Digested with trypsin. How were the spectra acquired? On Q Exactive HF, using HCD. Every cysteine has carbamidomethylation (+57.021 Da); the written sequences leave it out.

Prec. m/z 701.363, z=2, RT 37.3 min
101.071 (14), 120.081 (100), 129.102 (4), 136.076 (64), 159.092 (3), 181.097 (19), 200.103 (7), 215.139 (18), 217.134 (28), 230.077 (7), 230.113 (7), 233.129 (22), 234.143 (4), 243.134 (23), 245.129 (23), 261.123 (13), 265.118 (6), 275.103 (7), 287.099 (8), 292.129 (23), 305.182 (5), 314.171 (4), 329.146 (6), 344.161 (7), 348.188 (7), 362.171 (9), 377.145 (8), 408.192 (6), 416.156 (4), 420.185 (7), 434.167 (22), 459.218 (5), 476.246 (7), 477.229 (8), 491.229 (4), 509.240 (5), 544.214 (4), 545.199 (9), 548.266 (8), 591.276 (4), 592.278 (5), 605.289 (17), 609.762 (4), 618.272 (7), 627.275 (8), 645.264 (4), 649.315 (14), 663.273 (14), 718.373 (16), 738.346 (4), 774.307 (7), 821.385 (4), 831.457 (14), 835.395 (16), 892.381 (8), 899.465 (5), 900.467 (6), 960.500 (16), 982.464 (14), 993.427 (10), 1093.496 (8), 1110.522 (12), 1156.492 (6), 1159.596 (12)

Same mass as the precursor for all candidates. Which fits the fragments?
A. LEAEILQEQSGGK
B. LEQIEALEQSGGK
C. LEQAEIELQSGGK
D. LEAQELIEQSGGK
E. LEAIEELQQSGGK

D, namely LEAQELIEQSGGK.

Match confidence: 99%
Marked peaks:
101.07  immonium Q
129.10  y1-H2O+
215.14  a2+
243.13  b2+
314.17  b3+
348.19  y4+
459.22  y5-NH3+
476.25  y5+
605.29  y6+
718.37  y7+
831.46  y8+
960.50  y9+
1159.60  y11+